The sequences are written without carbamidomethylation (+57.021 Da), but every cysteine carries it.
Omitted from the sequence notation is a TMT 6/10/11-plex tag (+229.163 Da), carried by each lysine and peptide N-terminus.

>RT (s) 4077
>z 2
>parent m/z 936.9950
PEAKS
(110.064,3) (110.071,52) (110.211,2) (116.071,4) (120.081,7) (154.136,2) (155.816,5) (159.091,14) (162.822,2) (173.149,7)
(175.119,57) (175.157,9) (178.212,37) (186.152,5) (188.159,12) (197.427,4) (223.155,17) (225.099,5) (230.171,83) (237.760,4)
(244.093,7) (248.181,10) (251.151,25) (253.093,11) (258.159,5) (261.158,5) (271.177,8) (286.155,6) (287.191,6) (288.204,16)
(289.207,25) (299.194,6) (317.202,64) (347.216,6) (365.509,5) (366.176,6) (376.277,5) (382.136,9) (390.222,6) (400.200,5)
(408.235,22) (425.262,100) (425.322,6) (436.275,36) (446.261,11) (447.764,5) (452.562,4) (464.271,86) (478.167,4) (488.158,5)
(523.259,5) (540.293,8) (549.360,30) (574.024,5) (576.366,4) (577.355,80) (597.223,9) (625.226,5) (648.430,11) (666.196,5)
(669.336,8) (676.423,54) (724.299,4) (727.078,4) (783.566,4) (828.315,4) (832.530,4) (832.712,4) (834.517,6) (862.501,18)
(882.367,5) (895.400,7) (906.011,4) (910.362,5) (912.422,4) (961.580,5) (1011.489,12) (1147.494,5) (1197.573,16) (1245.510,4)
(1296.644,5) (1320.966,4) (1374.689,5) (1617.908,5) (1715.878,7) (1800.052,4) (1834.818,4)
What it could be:
1. SFLVWVNEEDHLR, firm
Calculated monoisotopic mass: 1871.9733 Da
Share of listed intensity explained: 77%
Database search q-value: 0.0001
Protein: Creatine kinase M-type (Ckm, P07310)
Protein's organism: Mus musculus
Observed mass: 1871.975 Da
Ion assignments: 110.071 imm H | 120.081 imm F | 159.091 imm W | 175.119 y1 | 223.155 int HL-CO | 225.099 int DH-CO | 230.171 whole tag | 244.093 int NE | 251.151 int HL | 253.093 int DH | 258.159 int VW-CO | 261.158 int FL | 271.177 y2-NH3 | 286.155 int VW | 288.204 y2 | 289.207 a1 | 317.202 b1 | 366.176 int DHL | 382.136 int EDH | 400.200 int WVN | 408.235 y3-NH3 | 425.262 y3 | 436.275 a2 | 446.261 b2-H2O | 464.271 b2 | 523.259 y4-NH3 | 540.293 y4 | 549.360 a3 | 577.355 b3 | 648.430 a4 | 669.336 y5 | 676.423 b4 | 862.501 b5 | 895.400 y7-NH3 | 912.422 y7 | 961.580 b6 | 1011.489 y8 | 1197.573 y9 | 1296.644 y10

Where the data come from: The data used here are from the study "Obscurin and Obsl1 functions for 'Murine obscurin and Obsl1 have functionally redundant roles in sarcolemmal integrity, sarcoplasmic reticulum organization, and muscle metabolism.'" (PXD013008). This sample is of Mus musculus origin. Sample details: run type: fraction series; material: soleus muscle. Enzyme: trypsin. Tandem mass spectra were obtained on LTQ Orbitrap Elite by means of HCD fragmentation.